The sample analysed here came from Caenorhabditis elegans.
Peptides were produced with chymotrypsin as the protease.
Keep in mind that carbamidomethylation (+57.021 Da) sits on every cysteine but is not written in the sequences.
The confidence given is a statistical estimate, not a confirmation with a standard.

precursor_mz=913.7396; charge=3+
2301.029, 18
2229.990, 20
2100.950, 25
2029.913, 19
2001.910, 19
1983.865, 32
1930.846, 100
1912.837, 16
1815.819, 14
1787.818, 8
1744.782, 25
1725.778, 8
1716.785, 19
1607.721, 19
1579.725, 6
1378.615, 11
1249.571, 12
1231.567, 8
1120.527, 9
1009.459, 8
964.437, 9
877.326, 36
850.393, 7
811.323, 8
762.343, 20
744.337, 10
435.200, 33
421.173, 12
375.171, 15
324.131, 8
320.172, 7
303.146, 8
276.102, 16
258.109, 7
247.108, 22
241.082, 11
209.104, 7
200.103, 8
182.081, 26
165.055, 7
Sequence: YRDPTETEKEETGAHADVAEAQEY
ID confidence: 99%
Molecular formula: C115H171N31O47; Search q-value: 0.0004; Protein match: Small ribosomal subunit protein uS2 (rps-0, P46769)
Assigned peaks: y_1 182.08, internal AQ 200.10, internal AH 209.10, internal QE 258.11, b_2-NH3 303.15, b_2 320.17, internal HAD 324.13, y_3-H2O 421.17, b_3 435.20, b_6-H2O 744.34, b_6 762.34, b_9 1120.53, b_10-H2O 1231.57, b_10 1249.57, b_11 1378.62, a_14 1579.73, b_14 1607.72, a_15 1716.79, b_15 1744.78, a_16 1787.82, b_16 1815.82, b_17-H2O 1912.84, b_17 1930.85, a_18 2001.91, b_18 2029.91, b_19 2100.95, b_20 2229.99, b_21 2301.03